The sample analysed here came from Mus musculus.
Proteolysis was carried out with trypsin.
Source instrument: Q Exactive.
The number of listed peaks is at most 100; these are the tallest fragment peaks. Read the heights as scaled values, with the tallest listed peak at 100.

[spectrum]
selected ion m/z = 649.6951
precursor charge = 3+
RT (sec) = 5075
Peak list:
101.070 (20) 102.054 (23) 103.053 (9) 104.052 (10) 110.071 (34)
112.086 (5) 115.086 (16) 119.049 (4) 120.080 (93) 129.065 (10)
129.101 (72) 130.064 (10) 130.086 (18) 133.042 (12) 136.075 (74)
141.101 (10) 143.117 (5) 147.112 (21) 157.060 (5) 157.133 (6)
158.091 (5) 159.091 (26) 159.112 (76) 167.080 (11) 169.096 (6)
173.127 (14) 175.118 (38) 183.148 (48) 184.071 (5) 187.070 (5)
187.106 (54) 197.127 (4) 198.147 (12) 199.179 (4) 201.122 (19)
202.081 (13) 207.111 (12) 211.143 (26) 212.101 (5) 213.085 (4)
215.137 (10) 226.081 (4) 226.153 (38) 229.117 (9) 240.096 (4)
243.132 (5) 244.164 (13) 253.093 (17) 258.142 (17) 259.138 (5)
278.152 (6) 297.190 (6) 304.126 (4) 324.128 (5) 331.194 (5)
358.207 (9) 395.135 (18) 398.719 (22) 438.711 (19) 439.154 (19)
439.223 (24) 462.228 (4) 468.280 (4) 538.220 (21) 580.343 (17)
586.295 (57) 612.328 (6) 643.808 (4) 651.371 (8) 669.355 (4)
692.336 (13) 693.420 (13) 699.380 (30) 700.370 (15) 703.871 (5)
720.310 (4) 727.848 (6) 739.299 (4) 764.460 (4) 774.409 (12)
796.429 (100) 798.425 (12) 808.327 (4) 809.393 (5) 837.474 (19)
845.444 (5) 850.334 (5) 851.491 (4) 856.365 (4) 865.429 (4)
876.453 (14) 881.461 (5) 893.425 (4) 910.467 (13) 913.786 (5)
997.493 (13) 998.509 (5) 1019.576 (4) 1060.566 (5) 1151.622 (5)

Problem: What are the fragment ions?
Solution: {"y1 +R": 175.118, "y3 +YT": 439.223, "y4 +F": 586.295, "y5 +L": 699.380, "y6 +P": 796.429, "y6²⁺": 398.719, "y7 +N": 910.467, "y8 +S": 997.493, "b2 +SV": 187.106, "b3 +A": 258.142, "b6 +PKP": 580.343, "b7 +I": 693.420, "b9 +SG": 837.474, "b12 +LSN": 1151.622, "y1-NH3": 158.091, "y2-NH3": 259.138, "b2-H2O": 169.096, "b11-H2O": 1019.576, "a2": 159.112, "int(IS-CO)": 173.127, "int(PI-CO)": 183.148, "int(SN-H2O)": 184.071, "int(IS)": 201.122, "int(SN)": 202.081, "int(PI)": 211.143, "int(NP)": 212.101, "int(PK)": 226.153, "int(APK)": 297.190, "int(PLF)": 358.207, "int(PISGL)": 468.280, "imm. R-NH3": 112.086, "imm. F": 120.080, "imm. Y": 136.075}

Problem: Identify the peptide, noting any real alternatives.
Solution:
#1 SVAPKPISGLSNPLFYTR, 99%
Another precursor seems to contribute: DHADVSNQLYAC[+57.0215]YAIGKDVQAMK (4+, m/z 650.06): y1 147.112, b2 253.093, y2 278.152, b3 324.128, b4 439.154, b5 538.220, b7 739.299, y8 876.453, y10 1060.566